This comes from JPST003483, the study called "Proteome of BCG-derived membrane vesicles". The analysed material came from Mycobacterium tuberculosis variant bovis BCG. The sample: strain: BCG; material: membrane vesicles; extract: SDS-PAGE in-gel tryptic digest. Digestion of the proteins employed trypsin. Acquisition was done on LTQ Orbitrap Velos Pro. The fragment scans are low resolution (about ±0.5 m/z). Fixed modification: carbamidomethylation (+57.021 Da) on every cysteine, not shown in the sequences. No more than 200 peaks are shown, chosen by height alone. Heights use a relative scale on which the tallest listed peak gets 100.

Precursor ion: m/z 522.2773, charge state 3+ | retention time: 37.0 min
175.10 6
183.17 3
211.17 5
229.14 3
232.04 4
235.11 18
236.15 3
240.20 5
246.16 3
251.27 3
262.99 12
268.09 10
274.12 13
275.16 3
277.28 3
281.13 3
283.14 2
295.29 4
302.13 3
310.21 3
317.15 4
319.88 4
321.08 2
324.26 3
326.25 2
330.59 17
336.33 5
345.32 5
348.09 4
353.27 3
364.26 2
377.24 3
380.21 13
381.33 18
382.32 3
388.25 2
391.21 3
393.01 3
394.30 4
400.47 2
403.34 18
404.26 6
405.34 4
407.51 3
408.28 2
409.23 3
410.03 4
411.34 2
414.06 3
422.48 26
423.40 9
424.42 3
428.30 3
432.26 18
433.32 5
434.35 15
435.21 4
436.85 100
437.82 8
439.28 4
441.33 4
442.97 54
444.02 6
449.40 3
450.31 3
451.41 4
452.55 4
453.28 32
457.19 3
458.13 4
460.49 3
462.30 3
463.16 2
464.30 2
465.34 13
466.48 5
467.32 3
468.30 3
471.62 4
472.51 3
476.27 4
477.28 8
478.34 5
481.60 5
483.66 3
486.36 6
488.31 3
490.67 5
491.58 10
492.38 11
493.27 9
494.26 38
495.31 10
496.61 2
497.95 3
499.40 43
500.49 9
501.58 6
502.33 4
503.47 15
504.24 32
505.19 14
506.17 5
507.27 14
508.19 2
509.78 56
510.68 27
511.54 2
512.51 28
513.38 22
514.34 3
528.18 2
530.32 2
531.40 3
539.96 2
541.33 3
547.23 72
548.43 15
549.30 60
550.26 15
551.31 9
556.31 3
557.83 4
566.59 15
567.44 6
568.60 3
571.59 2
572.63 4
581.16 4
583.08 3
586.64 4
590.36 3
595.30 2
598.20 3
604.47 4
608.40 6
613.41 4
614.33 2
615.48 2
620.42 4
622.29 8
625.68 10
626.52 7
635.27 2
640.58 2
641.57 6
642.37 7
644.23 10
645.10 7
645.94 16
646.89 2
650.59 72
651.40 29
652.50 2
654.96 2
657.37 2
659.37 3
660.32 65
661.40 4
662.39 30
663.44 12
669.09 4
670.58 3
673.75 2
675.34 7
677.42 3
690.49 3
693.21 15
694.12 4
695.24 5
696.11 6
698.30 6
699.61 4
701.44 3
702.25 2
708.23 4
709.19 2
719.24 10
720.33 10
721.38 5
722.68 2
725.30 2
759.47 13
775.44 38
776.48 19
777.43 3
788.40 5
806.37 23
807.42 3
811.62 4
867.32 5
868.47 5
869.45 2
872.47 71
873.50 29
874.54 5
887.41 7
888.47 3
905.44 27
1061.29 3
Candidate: LDSITYLVLDDAAR 0.99
PTMs: none
Theoretical neutral mass: 1563.8144 Da
Error: -2.8 ppm
Matched intensity: 30%
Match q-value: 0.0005
Source protein: Oligopeptide-binding protein OppA (oppA, P9WGU5)
Species: Mycobacterium tuberculosis
Explained peaks:
y1: 175.10
y2: 246.16
y5++: 274.12
y3: 317.15
y7++: 380.21
y4: 432.26
y4 13C: 433.32
y8++: 436.85
b8++: 453.28
b9++: 509.78
y5: 547.23
y6: 660.32
y6 13C: 661.40
b6: 693.21
b6 13C: 694.12
y7: 759.47
b7: 806.37
b7 13C: 807.42
y8: 872.47
y8 13C: 873.50
b8: 905.44